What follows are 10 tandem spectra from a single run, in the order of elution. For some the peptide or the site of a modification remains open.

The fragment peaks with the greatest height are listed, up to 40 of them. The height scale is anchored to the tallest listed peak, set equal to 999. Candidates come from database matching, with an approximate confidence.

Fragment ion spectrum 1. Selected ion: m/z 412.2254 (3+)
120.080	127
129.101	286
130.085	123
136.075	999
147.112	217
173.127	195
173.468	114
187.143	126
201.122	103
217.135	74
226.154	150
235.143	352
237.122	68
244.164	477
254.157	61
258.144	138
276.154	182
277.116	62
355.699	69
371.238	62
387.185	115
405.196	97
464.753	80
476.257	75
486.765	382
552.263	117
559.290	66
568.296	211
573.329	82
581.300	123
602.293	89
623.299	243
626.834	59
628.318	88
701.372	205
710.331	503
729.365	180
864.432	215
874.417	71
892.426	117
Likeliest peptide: VYTIRPC[Carbamidomethyl]TPK
Reliability: almost certain
Share of listed intensity explained: 49%; Backbone bonds with an ion: 5 of 9; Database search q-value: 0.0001; Precursor neutral mass: 1233.654 Da; Order not shown by the fragments: T3-R5, P6-T8
Peak labels: 129.101 is y1-H2O, 130.085 is y1-NH3, 136.075 is imm(Y), 147.112 is y1, 226.154 is y2-H2O, 235.143 is a2, 244.164 is y2, 254.157 is RP internal, 371.238 is TIR internal, 486.765 is y8++, 559.290 is y9-H2O++, 568.296 is y9++, 602.293 is y5

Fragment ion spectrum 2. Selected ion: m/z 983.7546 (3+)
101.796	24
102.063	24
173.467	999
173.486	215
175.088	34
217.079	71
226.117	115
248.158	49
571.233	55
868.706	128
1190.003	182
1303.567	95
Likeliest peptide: TDEPQPDVKEEAEDEEDKEEETETK
Reliability: about even
Precursor neutral mass: 2948.242 Da
Peak labels: 217.079 is b2, 248.158 is y2, 571.233 is b5, 1190.003 is y20++

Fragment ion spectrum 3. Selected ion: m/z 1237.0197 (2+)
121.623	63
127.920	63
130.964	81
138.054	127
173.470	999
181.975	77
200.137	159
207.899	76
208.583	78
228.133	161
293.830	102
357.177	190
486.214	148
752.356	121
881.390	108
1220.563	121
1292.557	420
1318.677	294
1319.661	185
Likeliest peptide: NIEEFGSSDSDPANEEFQESNK
Reliability: highly likely
Share of listed intensity explained: 37%; Backbone bonds with an ion: 6 of 21; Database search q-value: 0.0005; Precursor neutral mass: 2472.025 Da; Order not shown by the fragments: N1-I2, F5-D11, P12-E15, F17-K22
Peak labels: 200.137 is a2, 228.133 is b2, 357.177 is b3, 486.214 is b4, 752.356 is y6, 881.390 is y7, 1292.557 is y11

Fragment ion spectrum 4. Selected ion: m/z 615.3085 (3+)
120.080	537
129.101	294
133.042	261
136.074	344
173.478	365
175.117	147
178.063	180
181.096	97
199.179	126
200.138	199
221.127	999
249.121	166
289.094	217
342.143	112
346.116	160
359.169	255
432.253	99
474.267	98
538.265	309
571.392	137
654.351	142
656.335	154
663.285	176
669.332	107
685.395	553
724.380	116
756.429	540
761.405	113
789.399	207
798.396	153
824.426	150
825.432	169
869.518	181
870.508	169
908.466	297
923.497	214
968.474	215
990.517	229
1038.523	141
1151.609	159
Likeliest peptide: TFC[Carbamidomethyl]QGVLDGTVKPFM[Oxidation]K
Reliability: highly likely
Share of listed intensity explained: 39%; Backbone bonds with an ion: 6 of 15; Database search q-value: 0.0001; Protein match: Protein disulfide-isomerase (H4Q32_005533, A0ABQ8N100); Precursor neutral mass: 1842.904 Da; Order not shown by the fragments: T1-F2, C3-Q4, G5-V6, G9-K12, P13-K16
Peak labels: 120.080 is imm(F), 129.101 is y1-H2O, 133.042 is imm(C(cam)), 221.127 is a2, 249.121 is b2, 346.116 is C[Carbamidomethyl]QG internal, 474.267 is y4-CH4SO, 538.265 is y4, 654.351 is y12++, 798.396 is y14++, 923.497 is y8, 1038.523 is y9, 1151.609 is y10

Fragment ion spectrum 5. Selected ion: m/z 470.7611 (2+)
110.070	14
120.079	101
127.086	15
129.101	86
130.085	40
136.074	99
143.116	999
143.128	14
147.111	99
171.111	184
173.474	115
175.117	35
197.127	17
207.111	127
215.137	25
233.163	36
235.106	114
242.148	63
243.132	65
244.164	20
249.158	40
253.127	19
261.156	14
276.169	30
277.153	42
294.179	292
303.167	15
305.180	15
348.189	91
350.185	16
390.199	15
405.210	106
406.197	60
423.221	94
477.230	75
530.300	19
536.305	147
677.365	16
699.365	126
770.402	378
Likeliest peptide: GIAYLEFK
Reliability: almost certain
Share of listed intensity explained: 90%; Backbone bonds with an ion: 6 of 7; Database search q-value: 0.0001; Precursor neutral mass: 939.508 Da; Order not shown by the fragments: G1-I2
Peak labels: 120.079 is imm(F), 129.101 is y1-H2O, 130.085 is y1-NH3, 136.074 is imm(Y), 143.116 is a2, 147.111 is y1, 171.111 is b2, 207.111 is AY-CO internal, 215.137 is LE-CO internal, 235.106 is AY internal, 242.148 is b3, 243.132 is LE internal, 276.169 is y2-H2O, 277.153 is y2-NH3, 294.179 is y2, 348.189 is IAY internal, 350.185 is y5++, 390.199 is LEF internal, 405.210 is b4, 406.197 is y3-NH3, 423.221 is y3, 477.230 is AYLE internal, 536.305 is y4, 699.365 is y5, 770.402 is y6

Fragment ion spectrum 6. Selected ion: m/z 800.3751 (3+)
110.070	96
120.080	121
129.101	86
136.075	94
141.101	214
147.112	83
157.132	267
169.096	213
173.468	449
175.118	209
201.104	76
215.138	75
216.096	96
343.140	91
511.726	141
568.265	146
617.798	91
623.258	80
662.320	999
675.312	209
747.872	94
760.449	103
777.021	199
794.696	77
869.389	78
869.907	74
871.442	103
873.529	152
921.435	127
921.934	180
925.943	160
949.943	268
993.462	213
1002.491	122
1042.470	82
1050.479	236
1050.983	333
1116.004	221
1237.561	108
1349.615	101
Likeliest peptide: APMNSGPAC[Carbamidomethyl]RPPWVTDPGFADR
Reliability: highly likely
Share of listed intensity explained: 52%; Backbone bonds with an ion: 7 of 21; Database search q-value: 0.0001; Precursor neutral mass: 2398.103 Da; Order not shown by the fragments: A1-P2, P7-D16, P17-D21
Peak labels: 120.080 is imm(F), 141.101 is a2, 169.096 is b2, 175.118 is y1, 343.140 is PMN internal, 662.320 is y6, 794.696 is precursor-NH3+++, 869.389 is b16++, 921.435 is y16++, 921.934 is y16++ 13C, 949.943 is y17++, 993.462 is y18++, 1050.479 is y19++, 1050.983 is y19++ 13C, 1116.004 is y20++

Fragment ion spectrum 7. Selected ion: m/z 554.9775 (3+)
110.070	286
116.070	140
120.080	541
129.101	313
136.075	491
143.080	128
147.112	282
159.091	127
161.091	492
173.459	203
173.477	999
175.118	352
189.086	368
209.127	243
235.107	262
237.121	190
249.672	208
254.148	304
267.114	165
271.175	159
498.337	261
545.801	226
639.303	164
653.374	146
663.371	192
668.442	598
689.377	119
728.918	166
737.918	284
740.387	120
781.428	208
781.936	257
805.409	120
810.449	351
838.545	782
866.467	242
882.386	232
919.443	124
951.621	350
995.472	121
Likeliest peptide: TSEEQHLGILGPIIR
Reliability: almost certain
Share of listed intensity explained: 45%; Backbone bonds with an ion: 8 of 14; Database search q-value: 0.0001; Precursor neutral mass: 1661.911 Da; Order not shown by the fragments: E3-H6, L10-G11, P12-I14
Peak labels: 110.070 is imm(H), 161.091 is a2, 175.118 is y1, 189.086 is b2, 249.672 is y4++, 271.175 is y2-NH3, 498.337 is y4, 668.442 is y6, 728.918 is y13-H2O++, 737.918 is y13++, 781.428 is y14++, 781.936 is y14++ 13C, 838.545 is y8, 882.386 is b8, 951.621 is y9, 995.472 is b9

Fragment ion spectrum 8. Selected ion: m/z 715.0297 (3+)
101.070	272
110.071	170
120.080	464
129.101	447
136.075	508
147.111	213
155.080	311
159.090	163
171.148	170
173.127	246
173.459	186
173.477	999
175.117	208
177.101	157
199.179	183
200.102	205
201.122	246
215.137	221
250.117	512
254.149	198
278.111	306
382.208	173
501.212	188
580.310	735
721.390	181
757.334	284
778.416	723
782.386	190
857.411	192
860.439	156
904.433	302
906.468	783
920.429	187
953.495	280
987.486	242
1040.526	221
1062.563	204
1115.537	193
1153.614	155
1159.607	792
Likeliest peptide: QEEIEAGVQPGVQGGAFLGTR
Reliability: highly likely
Share of listed intensity explained: 41%; Backbone bonds with an ion: 7 of 20; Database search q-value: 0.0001; Protein match: EH domain-containing protein 2 (H4Q32_014268, A0ABQ8LTC3); Precursor neutral mass: 2142.067 Da; Order not shown by the fragments: Q1-G7, V8-Q9, G11-V12, G15-T20
Peak labels: 101.070 is a1, 120.080 is imm(F), 175.117 is y1, 254.149 is PGV internal, 382.208 is GVQP internal, 501.212 is EEIE internal, 580.310 is y12++, 721.390 is y7, 757.334 is b7, 778.416 is y8, 906.468 is y9, 1062.563 is y11, 1159.607 is y12

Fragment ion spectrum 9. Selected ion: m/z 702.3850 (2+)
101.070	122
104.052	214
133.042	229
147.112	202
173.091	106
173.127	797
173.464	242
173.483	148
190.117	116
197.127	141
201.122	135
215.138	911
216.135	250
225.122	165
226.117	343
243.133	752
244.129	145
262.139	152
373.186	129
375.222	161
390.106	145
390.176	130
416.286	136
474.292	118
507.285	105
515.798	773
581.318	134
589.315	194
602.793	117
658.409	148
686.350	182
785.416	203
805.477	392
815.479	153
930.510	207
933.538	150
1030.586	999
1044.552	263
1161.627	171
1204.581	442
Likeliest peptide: EIMPQFLEAVVK
Reliability: almost certain
Share of listed intensity explained: 57%; Backbone bonds with an ion: 7 of 11; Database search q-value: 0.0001; Protein match: 4-trimethylaminobutyraldehyde dehydrogenase (ROHU_014846, A0A498NRW6); Precursor neutral mass: 1402.755 Da; Order not shown by the fragments: E1-I2, L7-E8, A9-V11
Peak labels: 101.070 is imm(Q), 104.052 is imm(M), 147.112 is y1, 215.138 is a2, 225.122 is b2-H2O, 226.117 is PQ internal, 243.133 is b2, 373.186 is PQF internal, 416.286 is y4, 507.285 is y9-NH3++, 515.798 is y9++, 581.318 is y10++, 658.409 is y6, 686.350 is PQFLEA internal, 805.477 is y7, 933.538 is y8, 1030.586 is y9, 1161.627 is y10
Likely interfering peptide: SIC[Carbamidomethyl]NDILDVLDK, charge 2, m/z 702.86; its peaks: 201.122 is b2, 262.139 is y2, 375.222 is y3, 474.292 is y4, 589.315 is y5, 815.479 is y7, 930.510 is y8, 1044.552 is y9, 1204.581 is y10

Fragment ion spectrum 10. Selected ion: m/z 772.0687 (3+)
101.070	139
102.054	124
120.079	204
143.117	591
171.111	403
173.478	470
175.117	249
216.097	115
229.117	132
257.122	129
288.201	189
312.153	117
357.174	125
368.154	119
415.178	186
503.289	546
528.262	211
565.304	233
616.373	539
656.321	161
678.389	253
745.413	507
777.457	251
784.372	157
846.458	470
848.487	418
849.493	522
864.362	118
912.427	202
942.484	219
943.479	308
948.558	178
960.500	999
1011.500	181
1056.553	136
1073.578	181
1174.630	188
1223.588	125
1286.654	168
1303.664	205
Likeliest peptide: AVEDLQQQVETLNTELSQLR
Reliability: almost certain
Share of listed intensity explained: 73%; Backbone bonds with an ion: 16 of 19; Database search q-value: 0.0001; Protein match: Kinectin-like isoform X2 (ROHU_037299, A0A498LSE6); Precursor neutral mass: 2313.184 Da; Order not shown by the fragments: A1-V2, E3-D4, S17-Q18
Peak labels: 101.070 is imm(Q), 102.054 is imm(E), 143.117 is a2, 171.111 is b2, 175.117 is y1, 216.097 is NT internal, 229.117 is VE internal, 257.122 is QQ internal, 288.201 is y2, 357.174 is DLQ internal, 415.178 is b4, 503.289 is y4, 528.262 is b5, 616.373 is y5, 656.321 is b6, 745.413 is y6, 784.372 is b7, 846.458 is y7, 912.427 is b8, 942.484 is y8-H2O, 943.479 is y8-NH3, 960.500 is y8, 1011.500 is b9, 1056.553 is y9-NH3, 1073.578 is y9, 1174.630 is y10, 1223.588 is b11-H2O, 1286.654 is y11-NH3, 1303.664 is y11

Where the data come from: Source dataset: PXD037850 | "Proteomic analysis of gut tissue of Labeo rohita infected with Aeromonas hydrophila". The biological source of the sample is Labeo rohita. Recorded for this sample: material: intestine tissue; treatment: vehicle (PBS injection); time: 48 hours post infection. Proteins were digested with trypsin. Instrument: Orbitrap Fusion (fragmentation by HCD).